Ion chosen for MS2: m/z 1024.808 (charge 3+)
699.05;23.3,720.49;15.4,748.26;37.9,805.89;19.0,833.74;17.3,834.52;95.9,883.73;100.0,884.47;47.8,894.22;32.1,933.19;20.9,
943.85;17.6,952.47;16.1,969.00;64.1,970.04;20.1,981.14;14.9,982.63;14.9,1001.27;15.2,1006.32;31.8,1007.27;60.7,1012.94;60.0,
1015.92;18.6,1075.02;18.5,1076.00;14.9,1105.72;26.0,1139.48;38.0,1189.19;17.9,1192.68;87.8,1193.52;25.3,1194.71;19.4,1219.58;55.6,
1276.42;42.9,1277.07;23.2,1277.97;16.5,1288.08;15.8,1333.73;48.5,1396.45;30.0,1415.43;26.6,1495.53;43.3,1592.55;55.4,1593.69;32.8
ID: ENYNNC[+57.0215]EVIAVVGDVGQGDDYSRLEEK
Certainty: 99%
Alternatives: -
Protein match: Argininosuccinate synthase (argG, A0A2T5IMJ8); Position in protein: 29-55; Organism: Trichococcus patagoniensis; Stretches of unproven order: E1-N2, E7-I9, A10-V12, G16-K27
Fragment matches:
699.05,y12(2+)
748.26,y13(2+)
805.89,y14(2+)
834.52,y15(2+)
943.85,y25(3+)
969.00,y18(2+)
1006.32,b8-NH3
1075.02,y20(2+) or b20(2+)
1139.48,y21(2+)
1219.58,y22(2+)
1276.42,y23(2+)
1333.73,y24(2+)
1396.45,y12
1415.43,y25(2+)
1495.53,y13

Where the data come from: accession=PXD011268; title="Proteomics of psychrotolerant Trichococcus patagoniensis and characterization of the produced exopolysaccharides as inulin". Source species: Trichococcus patagoniensis. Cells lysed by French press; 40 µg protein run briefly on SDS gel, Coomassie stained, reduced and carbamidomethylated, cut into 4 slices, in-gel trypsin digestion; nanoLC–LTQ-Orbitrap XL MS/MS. Conditions of this sample: strain: DSM 18806T; material: cells; treatment: growth at 30 °C; extract: French press lysate, in-gel tryptic digest; fraction: gel slice b. Peptides were produced with trypsin as the protease. Spectra were acquired by CID fragmentation. Low-resolution MS/MS; allow 0.5 m/z on fragment masses.